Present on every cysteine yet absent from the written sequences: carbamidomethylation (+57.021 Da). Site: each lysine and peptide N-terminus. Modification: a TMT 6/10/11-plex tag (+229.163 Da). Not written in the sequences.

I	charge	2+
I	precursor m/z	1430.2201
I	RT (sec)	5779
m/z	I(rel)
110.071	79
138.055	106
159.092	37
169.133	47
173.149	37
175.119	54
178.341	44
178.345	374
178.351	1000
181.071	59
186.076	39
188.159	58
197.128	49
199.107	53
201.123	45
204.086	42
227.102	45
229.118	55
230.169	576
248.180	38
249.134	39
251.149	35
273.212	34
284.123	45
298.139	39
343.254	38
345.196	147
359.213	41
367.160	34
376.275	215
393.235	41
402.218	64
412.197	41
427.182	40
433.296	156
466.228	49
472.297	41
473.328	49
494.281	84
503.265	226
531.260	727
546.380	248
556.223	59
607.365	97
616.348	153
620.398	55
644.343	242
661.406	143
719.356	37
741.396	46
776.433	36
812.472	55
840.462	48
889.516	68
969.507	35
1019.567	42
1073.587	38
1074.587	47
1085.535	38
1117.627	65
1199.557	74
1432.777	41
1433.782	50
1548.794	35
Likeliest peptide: DGELPVEDDIDLSDVELDDLGK
Probability correct: 0.99
Modified residues: only the fixed ones; Elemental formula: C117[13C]8H201N25[15N]2O48; Calculated monoisotopic mass: 2858.4326 Da; Mass error: -2.4 ppm; Matched intensity: 51%; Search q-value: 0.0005; Protein's organism: Homo sapiens; Precursor neutral mass: 2858.426 Da; Order taken from the database: I10-D11, L12-D14, V15-E16
Peaks accounted for:
y1 376.275
y2 433.296
y3 546.380
y4 661.406
y5 776.433
y6 889.516
y8 1117.627
y11 1432.777
b1 345.196
b2 402.218
b3 531.260
b4 644.343
b5 741.396
b6 840.462
b7 969.507
b9 1199.557
a3 503.265
a4 616.348
a6 812.472
int PVEDD 556.223
tag ion 230.169
y11 M+1 1433.782

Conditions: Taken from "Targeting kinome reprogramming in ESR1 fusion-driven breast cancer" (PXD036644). Species listed for the study: Homo sapiens and Mus musculus. Proteins were subjected to digestion with trypsin. Fragmentation: HCD; instrument: LTQ Orbitrap.